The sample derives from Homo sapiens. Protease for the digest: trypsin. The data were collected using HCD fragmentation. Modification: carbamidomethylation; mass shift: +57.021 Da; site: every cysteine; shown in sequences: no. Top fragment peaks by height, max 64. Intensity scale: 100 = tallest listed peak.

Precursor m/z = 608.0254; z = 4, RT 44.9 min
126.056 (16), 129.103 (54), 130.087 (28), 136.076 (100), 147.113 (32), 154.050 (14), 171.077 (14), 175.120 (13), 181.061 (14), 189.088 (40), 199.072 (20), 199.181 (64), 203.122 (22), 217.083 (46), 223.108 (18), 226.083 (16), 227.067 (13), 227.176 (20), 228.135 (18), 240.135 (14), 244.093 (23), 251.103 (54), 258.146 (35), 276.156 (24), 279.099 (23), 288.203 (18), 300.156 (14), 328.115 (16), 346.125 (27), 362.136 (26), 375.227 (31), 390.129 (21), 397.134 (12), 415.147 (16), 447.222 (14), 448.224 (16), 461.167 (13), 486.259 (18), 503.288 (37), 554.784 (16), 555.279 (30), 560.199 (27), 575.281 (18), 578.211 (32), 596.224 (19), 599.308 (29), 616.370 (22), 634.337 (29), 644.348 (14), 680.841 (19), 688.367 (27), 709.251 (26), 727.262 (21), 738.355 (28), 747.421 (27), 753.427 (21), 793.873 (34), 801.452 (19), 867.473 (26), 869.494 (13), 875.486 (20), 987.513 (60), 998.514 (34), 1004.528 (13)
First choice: SEESYMVQDYAQMNHIQVEK
Reliability: 99%
Elemental formula: C103H157N27O37S2; Species: Homo sapiens; Neutral mass: 2428.072 Da
Peaks accounted for:
- y1-H2O, 129.103
- y1-NH3, 130.087
- imm(Y), 136.076
- y1, 147.113
- a2, 189.088
- b2-H2O, 199.072
- b2, 217.083
- internal-SY-CO, 223.108
- internal-VQ, 228.135
- internal-QD, 244.093
- internal-SY, 251.103
- y2-H2O, 258.146
- y2, 276.156
- internal-DY, 279.099
- b3-H2O, 328.115
- b3, 346.125
- y3, 375.227
- b4-H2O, 415.147
- y4-NH3, 486.259
- y4, 503.288
- y9-H2O²⁺, 554.784
- y9-NH3²⁺, 555.279
- b5-H2O, 578.211
- b5, 596.224
- y10²⁺, 599.308
- y5, 616.370
- y11²⁺, 680.841
- b6-H2O, 709.251
- b6, 727.262
- y12²⁺, 738.355
- y6, 753.427
- y13-NH3²⁺, 793.873
- y7, 867.473
- y8, 998.514